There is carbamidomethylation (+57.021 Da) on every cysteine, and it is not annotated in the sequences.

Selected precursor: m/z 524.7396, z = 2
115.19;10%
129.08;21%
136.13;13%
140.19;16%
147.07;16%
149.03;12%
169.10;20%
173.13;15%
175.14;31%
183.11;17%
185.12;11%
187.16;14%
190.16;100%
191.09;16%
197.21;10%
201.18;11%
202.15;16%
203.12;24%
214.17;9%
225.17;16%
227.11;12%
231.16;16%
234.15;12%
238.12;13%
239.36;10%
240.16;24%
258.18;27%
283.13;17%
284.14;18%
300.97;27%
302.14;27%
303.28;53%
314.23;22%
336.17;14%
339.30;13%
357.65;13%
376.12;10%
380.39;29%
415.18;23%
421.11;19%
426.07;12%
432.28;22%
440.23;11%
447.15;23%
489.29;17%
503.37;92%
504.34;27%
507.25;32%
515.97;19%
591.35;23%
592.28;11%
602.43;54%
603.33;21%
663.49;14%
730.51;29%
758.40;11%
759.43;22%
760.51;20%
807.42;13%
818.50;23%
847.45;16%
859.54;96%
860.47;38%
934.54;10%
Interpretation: (+42.01)-M(+15.99)EQVAEGAR
P(correct): 0.99
Elemental formula: C41H69N13O17S; Cleavages seen: 7 of 8; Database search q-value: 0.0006; Source protein: M-phase phosphoprotein 8 (MPHOSPH8, Q99549); Residues: 1-9; Observed mass: 1047.465 Da; Order taken from the database: G7-A8
Marked peaks:
y(1)	175.14
b(1)	190.16
y(3)	303.28
y(4)	432.28
b(3)	447.15
y(5)	503.37
y(5) isotope	504.34
precursor-H2O++	515.97
y(6)	602.43
y(6) isotope	603.33
y(7)	730.51
y(8)	859.54
y(8) isotope	860.47

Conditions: This one is from Homo sapiens. Sample conditions: strain: HEK293T; material: cells; treatment: tandem affinity purification with SFB-TLK1 bait; extract: streptavidin and S-protein affinity purified complexes. Enzyme used for proteolysis: trypsin. Analysis was carried out on Orbitrap Fusion Lumos. Fragment m/z values are accurate only to about 0.5.